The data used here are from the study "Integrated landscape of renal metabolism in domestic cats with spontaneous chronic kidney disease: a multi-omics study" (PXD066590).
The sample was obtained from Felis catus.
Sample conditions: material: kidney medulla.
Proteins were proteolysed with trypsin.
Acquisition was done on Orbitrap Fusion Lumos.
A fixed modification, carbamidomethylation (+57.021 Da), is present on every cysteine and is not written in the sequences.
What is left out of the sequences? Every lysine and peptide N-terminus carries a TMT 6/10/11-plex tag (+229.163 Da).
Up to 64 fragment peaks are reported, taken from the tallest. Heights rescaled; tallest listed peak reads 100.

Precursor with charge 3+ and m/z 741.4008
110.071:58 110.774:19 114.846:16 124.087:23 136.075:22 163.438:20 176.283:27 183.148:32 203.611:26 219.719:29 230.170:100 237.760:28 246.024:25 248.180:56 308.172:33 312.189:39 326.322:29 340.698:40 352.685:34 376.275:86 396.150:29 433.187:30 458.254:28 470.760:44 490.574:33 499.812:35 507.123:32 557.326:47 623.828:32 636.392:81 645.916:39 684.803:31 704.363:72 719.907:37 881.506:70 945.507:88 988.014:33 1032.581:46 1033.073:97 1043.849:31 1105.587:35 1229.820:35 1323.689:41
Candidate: NNVM[Oxidation]LQPLQSDTPYK (highly likely, 90%)
Modifications: oxidation on M4; Formula: C92[13C]8H162N22[15N]2O30S; Calculated monoisotopic mass: 2221.1818 Da; Cleavages seen: 6 of 14; Protein match: Collagen type XII alpha 1 chain (COL12A1, A0ABI7XGY5); Organism: Felis catus; Residues whose order the peaks leave open: N1-N2, L5-Q6, P7-T12, P13-Y14
Marked peaks:
136.075,Imm-Y
230.170,tag ion
376.275,y1
458.254,b2
557.326,b3
636.392,y3
704.363,b4
881.506,b6-CH4SO
945.507,b6